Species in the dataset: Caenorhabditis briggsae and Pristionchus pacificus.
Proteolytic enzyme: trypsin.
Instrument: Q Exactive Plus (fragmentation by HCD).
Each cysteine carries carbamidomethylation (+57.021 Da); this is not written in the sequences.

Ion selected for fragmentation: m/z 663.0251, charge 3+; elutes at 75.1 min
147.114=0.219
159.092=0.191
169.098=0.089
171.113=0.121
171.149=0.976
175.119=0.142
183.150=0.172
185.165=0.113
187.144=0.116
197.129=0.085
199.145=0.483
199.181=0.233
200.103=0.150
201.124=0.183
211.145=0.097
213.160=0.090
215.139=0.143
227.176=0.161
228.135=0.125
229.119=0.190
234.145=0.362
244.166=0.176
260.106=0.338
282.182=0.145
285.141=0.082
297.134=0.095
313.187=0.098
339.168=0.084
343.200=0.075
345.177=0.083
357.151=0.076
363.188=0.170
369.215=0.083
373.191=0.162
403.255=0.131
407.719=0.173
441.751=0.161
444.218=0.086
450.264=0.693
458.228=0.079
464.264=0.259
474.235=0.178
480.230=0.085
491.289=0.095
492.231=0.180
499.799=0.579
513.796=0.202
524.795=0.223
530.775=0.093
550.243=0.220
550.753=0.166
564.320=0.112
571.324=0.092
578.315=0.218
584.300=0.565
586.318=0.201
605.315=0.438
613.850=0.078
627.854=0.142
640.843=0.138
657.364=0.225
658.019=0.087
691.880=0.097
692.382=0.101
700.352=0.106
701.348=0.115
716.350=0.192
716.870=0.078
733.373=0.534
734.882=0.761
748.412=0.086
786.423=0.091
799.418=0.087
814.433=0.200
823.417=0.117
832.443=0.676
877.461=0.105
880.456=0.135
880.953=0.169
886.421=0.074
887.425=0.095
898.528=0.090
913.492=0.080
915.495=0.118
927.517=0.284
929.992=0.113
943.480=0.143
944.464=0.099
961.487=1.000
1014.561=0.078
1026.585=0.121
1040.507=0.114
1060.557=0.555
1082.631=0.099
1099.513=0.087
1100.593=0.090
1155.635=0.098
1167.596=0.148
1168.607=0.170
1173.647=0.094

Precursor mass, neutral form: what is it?
By the relation M = (m/z − 1.00728) × 3, M is 1986.053 Da.

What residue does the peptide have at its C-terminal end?
Lysine (K).

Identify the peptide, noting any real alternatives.
KVDDKDLLVEVQLEESK, probability 99%

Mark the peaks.
y1 = 147.114, b2-NH3 = 211.145, y2 = 234.145, b3 = 343.200, y3-H2O = 345.177, y3 = 363.188, b7^2 = 407.719, b4 = 458.228, b8^2 = 464.264, y4 = 492.231, b9^2 = 513.796, y9^2 = 530.775, b10^2 = 578.315, b5 = 586.318, y5 = 605.315, b11^2 = 627.854, b12^2 = 691.880, y12-H2O^2 = 692.382, b6 = 701.348, y6-NH3 = 716.350, y6 = 733.373, b13^2 = 748.412, b7 = 814.433, y7 = 832.443, b15^2 = 877.461, y15^2 = 880.456, y15^2 M+1 = 880.953, b8 = 927.517, y16^2 = 929.992, y8-H2O = 943.480, y8-NH3 = 944.464, y8 = 961.487, b9 = 1026.585, y9 = 1060.557, b10 = 1155.635, y10 = 1173.647

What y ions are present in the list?
y1, y2, y3, y4, y5, y6, y7, y8, y9, y10, y15 and y16.